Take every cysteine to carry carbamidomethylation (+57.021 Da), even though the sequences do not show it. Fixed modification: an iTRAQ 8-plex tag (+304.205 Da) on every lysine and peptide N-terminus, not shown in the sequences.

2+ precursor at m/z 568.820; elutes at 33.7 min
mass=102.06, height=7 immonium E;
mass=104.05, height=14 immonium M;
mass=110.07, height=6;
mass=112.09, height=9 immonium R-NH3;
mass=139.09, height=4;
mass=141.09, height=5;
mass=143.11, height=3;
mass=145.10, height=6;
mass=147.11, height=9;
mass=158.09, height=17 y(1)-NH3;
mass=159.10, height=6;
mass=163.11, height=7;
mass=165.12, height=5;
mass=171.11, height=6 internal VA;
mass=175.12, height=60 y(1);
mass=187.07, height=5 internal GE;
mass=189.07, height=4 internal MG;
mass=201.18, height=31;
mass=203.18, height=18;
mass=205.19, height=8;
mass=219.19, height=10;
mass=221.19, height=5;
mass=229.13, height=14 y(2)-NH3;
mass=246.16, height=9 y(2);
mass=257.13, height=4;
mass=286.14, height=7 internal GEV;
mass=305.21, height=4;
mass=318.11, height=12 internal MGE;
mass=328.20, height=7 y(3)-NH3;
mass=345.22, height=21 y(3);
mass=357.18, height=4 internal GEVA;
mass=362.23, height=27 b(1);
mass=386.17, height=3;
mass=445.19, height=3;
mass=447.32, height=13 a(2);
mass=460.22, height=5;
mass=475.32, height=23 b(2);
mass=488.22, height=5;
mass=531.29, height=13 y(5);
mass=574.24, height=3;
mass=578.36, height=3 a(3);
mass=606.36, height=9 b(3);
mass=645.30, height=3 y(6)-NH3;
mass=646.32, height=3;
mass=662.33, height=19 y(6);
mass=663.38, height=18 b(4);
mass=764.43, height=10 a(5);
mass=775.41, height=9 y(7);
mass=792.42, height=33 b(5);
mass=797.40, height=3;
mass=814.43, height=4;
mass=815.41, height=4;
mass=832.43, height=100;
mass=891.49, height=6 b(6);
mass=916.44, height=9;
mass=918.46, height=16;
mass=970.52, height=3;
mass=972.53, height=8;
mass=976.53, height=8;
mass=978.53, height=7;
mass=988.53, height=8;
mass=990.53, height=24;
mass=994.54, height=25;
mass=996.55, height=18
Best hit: GLMGEVAR
Match probability: 0.99
Matched intensity: 49%; Bond coverage: 7 of 7; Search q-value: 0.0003; Residues whose order the peaks leave open: none

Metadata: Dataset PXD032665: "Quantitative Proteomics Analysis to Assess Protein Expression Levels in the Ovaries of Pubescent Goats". The sample comes from Capra hircus. Sample conditions: strain: Anhui white goat; material: ovary; itraq mix: prepubertal and pubertal ovaries. The digest was prepared with trypsin. MS used: Q Exactive HF.